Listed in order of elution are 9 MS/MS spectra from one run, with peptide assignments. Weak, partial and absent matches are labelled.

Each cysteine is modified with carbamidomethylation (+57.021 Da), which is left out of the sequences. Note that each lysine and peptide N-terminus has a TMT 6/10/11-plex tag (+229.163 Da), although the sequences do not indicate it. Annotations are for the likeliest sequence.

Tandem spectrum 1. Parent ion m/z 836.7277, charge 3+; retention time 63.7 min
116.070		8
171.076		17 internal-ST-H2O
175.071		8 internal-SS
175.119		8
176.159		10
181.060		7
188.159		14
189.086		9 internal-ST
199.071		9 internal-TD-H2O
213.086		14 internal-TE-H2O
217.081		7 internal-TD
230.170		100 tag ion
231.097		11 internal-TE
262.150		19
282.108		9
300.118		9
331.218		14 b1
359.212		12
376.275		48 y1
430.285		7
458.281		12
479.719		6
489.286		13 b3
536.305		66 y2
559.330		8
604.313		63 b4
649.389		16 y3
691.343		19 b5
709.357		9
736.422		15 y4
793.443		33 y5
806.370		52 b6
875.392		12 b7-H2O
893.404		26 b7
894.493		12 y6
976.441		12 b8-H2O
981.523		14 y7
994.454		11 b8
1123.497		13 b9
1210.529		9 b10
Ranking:
1. TGTDSN(deam)STESSETSTGSLCK - high

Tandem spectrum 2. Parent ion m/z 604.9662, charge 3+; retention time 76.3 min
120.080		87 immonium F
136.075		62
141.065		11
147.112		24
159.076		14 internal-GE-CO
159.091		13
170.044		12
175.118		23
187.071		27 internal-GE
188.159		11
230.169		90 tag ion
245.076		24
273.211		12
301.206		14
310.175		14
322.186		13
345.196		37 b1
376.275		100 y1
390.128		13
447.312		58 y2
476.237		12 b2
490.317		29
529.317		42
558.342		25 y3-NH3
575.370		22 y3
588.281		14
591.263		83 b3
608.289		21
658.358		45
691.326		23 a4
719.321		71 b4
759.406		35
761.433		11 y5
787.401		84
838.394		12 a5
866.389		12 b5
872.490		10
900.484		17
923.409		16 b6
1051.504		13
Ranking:
1. DMN(deam)QFGEGEQAK - high

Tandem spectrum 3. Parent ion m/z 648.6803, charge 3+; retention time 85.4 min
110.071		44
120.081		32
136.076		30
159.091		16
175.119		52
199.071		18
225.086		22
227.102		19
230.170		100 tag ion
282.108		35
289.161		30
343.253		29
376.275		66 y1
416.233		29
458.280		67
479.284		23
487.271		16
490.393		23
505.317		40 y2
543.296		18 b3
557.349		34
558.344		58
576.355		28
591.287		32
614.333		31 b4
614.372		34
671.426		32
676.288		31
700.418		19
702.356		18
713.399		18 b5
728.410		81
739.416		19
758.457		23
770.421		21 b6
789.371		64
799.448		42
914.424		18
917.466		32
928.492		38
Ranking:
1. SPEAVGPELEAEEK at M+1 - medium

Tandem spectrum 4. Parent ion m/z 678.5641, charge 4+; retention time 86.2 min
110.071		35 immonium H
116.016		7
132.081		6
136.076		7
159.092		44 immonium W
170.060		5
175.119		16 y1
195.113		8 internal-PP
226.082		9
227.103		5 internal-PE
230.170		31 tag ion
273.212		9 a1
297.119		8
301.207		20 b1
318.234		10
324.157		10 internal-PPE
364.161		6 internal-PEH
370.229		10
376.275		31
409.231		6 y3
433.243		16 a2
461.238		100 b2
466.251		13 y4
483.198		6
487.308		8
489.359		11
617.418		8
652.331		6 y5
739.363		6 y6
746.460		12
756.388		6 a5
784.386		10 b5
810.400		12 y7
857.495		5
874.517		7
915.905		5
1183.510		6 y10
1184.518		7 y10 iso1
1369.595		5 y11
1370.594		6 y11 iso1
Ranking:
1. ACPPEPPPEHWEEDASWGPHR at M+1 - high

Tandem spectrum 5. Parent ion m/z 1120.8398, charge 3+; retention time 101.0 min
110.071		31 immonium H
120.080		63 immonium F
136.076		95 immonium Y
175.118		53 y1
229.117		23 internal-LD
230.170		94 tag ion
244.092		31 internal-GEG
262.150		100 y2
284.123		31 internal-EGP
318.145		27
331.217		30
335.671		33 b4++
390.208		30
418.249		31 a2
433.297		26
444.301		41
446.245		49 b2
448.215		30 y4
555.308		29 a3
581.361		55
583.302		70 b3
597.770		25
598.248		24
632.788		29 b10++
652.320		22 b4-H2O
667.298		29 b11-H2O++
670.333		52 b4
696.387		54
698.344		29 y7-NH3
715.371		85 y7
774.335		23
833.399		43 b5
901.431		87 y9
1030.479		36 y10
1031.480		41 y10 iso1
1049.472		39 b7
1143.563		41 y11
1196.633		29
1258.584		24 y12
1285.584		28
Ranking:
1. SEHSYSESGASGSSFEELDLEGEGPLGESR at M+2 - fairly high

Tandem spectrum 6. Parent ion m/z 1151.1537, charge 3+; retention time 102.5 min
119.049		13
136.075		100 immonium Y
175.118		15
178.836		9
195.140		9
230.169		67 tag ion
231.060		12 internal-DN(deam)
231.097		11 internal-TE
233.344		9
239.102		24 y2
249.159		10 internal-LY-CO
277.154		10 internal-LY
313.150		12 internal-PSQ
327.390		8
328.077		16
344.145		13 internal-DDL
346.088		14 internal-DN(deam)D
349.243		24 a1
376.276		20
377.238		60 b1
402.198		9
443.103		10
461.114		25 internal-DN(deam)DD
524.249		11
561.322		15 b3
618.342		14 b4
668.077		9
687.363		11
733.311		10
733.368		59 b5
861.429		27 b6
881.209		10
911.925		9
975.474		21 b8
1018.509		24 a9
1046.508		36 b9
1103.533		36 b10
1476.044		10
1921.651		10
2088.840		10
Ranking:
1. FPSGN(deam)QGGAGPSQGSGGGTGGSVYTEDN(deam)DDDLYG - medium
2. FPSGN(deam)QGGAGPSQ(deam)GSGGGTGGSVYTEDNDDDLYG - very low
Positional isomers that this scan does not fully resolve.

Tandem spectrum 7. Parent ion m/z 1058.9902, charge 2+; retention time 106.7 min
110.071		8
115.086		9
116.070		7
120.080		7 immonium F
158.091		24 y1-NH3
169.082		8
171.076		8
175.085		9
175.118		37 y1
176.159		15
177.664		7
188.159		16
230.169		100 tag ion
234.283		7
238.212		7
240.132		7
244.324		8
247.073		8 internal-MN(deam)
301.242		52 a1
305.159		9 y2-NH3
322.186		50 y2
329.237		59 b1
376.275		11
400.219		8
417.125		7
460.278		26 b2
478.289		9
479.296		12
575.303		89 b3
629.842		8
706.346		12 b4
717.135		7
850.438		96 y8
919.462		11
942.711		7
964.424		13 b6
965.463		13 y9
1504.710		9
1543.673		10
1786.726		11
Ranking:
1. VMN(deam)MEESTN(deam)GSLAAEFR - high

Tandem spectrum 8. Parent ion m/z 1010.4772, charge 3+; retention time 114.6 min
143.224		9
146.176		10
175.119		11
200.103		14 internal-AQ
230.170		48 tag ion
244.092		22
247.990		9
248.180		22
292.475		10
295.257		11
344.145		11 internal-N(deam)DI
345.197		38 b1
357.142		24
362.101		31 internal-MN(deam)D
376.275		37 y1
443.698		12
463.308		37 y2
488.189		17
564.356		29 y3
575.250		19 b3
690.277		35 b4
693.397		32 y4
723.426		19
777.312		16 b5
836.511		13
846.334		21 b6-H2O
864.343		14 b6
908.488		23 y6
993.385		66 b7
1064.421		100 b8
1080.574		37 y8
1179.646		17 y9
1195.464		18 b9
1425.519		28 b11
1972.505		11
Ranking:
1. N(deam)DDDSSEAMN(deam)DILAQVATNTETSK - high

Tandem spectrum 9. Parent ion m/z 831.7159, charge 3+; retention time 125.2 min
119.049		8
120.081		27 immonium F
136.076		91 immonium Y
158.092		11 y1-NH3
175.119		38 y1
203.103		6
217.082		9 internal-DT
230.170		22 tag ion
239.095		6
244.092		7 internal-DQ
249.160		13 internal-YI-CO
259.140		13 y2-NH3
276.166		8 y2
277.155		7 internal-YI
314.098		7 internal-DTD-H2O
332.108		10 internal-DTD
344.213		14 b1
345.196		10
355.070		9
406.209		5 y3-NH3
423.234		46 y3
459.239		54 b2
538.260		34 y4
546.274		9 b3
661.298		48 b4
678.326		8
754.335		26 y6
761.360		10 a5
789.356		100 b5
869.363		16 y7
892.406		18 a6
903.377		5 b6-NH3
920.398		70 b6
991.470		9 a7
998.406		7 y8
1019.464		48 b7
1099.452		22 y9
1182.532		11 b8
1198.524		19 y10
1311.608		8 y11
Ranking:
1. NN(deam)SDQMVYIVTEDTDDFTR - fairly high
2. N(deam)NSDQMVYIVTEDTDDFTR - very low
Positional isomers that this scan does not fully resolve.

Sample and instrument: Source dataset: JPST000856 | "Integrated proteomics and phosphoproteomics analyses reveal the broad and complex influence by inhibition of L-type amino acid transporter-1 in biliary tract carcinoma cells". Derived from Homo sapiens. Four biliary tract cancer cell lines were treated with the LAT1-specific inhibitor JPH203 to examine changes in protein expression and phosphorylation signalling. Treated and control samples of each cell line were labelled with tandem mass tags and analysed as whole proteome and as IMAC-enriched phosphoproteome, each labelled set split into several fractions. Sample conditions: strain: KKU-100; material: biliary tract cancer cells; extract: whole proteome. The peptides come from proteins digested with trypsin. MS used: Q Exactive.